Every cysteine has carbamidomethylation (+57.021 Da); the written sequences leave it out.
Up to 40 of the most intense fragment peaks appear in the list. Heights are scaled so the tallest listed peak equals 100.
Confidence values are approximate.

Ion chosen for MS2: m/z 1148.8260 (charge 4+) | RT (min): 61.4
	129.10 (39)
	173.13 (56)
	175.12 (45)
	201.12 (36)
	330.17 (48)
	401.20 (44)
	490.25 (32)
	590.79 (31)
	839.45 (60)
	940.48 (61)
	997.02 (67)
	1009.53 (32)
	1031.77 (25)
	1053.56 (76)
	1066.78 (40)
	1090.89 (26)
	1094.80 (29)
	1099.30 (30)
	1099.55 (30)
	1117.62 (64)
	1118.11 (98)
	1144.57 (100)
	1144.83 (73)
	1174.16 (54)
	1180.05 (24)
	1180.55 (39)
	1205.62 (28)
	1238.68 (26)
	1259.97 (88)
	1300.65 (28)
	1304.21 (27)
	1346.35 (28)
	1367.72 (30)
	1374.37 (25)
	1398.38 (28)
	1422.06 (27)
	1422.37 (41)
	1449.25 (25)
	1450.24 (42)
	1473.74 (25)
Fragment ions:
y1 +R	175.12
y8++	490.25
y14++	839.45
y16++ +SD	940.48
y17++ +L	997.02
y18++ +L	1053.56
y19++ +K	1117.62
y20++ +I	1174.16
y21++ +E	1238.68
y23++ +EE	1367.72
y24++ +Y	1449.25
y34+++	1374.37
b2 +SL	201.12
b3 +E	330.17
b4 +A	401.20
b20++	1180.05
b22++ +KL	1300.65
a2	173.13
parent-NH3++++	1144.57
y19++ M+1	1118.11
parent-NH3++++ M+1	1144.83
b20++ M+1	1180.55
Ranked matches:
  SLEAASEKYSEKEDKYEEEIKLLSDKLKEAETRAEFAER [90%]
Elemental formula: C199H319N51O73 | Error: -1.5 ppm | Bond coverage: 15 of 38 | From protein: Tropomyosin alpha-4 chain (TPM4, P67936) | Residues: 170-208

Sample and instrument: The sample was sourced from Homo sapiens. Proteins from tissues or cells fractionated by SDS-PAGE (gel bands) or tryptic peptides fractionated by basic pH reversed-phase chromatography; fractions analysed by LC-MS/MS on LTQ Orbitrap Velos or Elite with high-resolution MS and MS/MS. Sample conditions: clinical group: histologically normal; time: fetal; material: ovary; extract: basic reversed-phase peptide fractionation; method: basic reversed-phase fractionation, LTQ Orbitrap Elite; fraction: 06. Digestion of the proteins employed trypsin. Method used for fragmentation: HCD.